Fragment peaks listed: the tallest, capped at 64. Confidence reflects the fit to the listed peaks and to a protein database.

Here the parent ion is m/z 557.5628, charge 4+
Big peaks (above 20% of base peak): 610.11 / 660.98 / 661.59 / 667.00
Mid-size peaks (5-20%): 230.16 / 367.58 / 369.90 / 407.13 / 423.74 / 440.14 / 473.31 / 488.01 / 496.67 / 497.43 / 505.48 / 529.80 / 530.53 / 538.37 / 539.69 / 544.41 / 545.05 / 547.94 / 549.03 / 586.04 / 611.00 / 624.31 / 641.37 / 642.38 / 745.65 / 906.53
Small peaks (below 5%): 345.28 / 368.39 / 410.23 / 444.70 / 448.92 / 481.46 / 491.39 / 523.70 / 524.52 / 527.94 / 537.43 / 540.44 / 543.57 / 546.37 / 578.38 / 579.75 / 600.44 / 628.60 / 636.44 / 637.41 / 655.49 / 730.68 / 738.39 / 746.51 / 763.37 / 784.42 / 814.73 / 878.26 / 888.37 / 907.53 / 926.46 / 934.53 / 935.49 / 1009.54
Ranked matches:
- TQQNKPAQLPSKPAPPAQAVR - 99%
Mods: none; Monoisotopic mass: 2226.2233 Da; Mass error: -0.5 ppm; Matched intensity: 49%; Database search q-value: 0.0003; Protein match: Hyaluronan/mRNA-binding protein domain-containing protein (KIW84_033284, A0A9D4XWH1); Species: Pisum sativum; Observed mass: 2226.222 Da
Ion assignments: b2 = 230.16; y3 = 345.28; y7++ = 369.90; y12+++ = 407.13; y4 = 473.31; b9++ = 505.48; b15+++ = 529.80; y5 = 544.41; b10-H2O++ = 545.05; b5 = 600.44; y12++ = 610.11; y18+++ or y6-NH3 = 624.31; y6 = 641.37; y6 isotope = 642.38; b12++ = 661.59; y14++ = 730.68; y7 = 738.39; b14++ = 745.65; y16++ = 814.73; y9 = 906.53; y9 isotope = 907.53; b9 = 1009.54

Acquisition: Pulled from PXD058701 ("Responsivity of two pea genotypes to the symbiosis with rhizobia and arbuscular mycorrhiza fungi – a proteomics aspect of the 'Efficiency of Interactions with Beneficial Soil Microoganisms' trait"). The sample analysed here came from Lathyrus oleraceus. Sample details: strain: k-3358 (low responsive); material: root; treatment: non-inoculated control; time: 4 weeks growth; medium: non-sterile soil. The proteins had been digested by trypsin. Measured on LTQ Orbitrap (CID). Low-resolution MS/MS; allow 0.5 m/z on fragment masses.